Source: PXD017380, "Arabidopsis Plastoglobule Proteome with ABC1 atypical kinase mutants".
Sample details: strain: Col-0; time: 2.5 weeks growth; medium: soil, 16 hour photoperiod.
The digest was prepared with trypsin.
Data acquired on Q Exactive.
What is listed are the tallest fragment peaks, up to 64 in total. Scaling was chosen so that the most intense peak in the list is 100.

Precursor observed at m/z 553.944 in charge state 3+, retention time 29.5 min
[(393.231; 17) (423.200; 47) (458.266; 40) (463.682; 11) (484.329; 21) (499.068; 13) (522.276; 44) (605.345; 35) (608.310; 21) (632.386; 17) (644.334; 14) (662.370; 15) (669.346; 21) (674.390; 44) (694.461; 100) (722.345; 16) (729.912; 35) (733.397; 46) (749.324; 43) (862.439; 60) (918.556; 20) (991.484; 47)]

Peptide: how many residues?
15 amino acid residues.

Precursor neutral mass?
1658.810 Da [(m/z − 1.00728) × 3].

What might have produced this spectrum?
VGVHPTAAEEFVTM(+15.99)R
Confidence: secure, 99%
Other contenders: none

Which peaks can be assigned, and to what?
y_3 at 423.200, y_4 at 522.276, y_5 at 669.346, b_4 at 393.231, b_7 at 662.370, b_8 at 733.397, b_9 at 862.439, b_10 at 991.484, y_5-CH4SO at 605.345

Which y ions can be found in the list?
y3, y4 and y5.

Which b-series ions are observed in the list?
b4, b7, b8, b9 and b10.

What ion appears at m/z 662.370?
Identity of m/z 662.370: b_7 - the first 7 residues (VGVHPTA), charge 1+.

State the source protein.
Glutathione reductase, chloroplastic (EMB2360, P42770), residues 526 to 540 (other genes whose proteins hold it: 2).